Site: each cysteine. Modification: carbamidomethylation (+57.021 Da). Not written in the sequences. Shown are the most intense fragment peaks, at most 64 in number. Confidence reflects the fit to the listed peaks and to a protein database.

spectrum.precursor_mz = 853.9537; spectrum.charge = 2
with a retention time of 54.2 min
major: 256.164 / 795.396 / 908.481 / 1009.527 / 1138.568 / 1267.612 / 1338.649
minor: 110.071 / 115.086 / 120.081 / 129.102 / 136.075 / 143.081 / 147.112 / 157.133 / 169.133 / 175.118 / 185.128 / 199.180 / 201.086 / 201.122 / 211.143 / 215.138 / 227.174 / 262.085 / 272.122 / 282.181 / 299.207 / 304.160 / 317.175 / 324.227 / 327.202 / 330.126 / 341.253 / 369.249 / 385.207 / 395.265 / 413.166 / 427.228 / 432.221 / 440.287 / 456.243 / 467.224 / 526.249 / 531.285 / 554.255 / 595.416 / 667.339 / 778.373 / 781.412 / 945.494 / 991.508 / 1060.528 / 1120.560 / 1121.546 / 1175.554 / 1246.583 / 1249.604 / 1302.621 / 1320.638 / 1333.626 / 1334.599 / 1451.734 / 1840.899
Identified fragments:
* 1338.649 = y11
* 1267.612 = y10
* 256.164 = b3
* 1138.568 = y9
* 1009.527 = y8
* 795.396 = y6
* 908.481 = y7
* 667.339 = y5
* 554.255 = y4
* 1451.734 = y12
* 175.118 = y1
* 369.249 = b4
* 467.224 = y3
* 143.081 = b2
* 341.253 = a4
* 185.128 = AL internal
* 1249.604 = y10-H2O
* 1320.638 = y11-H2O
* 136.075 = imm(Y)
* 778.373 = y6-NH3
* 304.160 = y2
* 201.086 = AE internal
* 1120.560 = y9-H2O
* 440.287 = b5
* 115.086 = a2
* 781.412 = b8-H2O
* 1121.546 = y9-NH3
* 157.133 = AL-CO internal
* 215.138 = TL internal
* 330.126 = AEE internal
* 201.122 = LS internal
Candidate: AALIAEETLQLSYER (0.99)
PTMs: none | Formula: C75H123N19O26 | Theoretical neutral mass: 1705.8887 Da | Precursor error: +2.4 ppm | Matched intensity: 79% | Cleavages seen: 13 of 14 | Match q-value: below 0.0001 | From protein: Titin (Ttn, A2ASS6) | Location: 3769-3783 | Species: Mus musculus | Precursor neutral mass: 1705.893 Da | Residues the ladder does not order: none
Probably co-isolated: LLFSADDSEVVVGAER/2 at m/z 853.93, with b2 227.174, y4 432.221, y5 531.285, y9 945.494, y10 1060.528, y11 1175.554, y12 1246.583, y13 1333.626

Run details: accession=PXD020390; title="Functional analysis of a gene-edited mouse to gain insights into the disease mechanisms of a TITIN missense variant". Sample from Mus musculus. The sample: material: heart. Proteolytic enzyme: trypsin. Instrument | Q Exactive.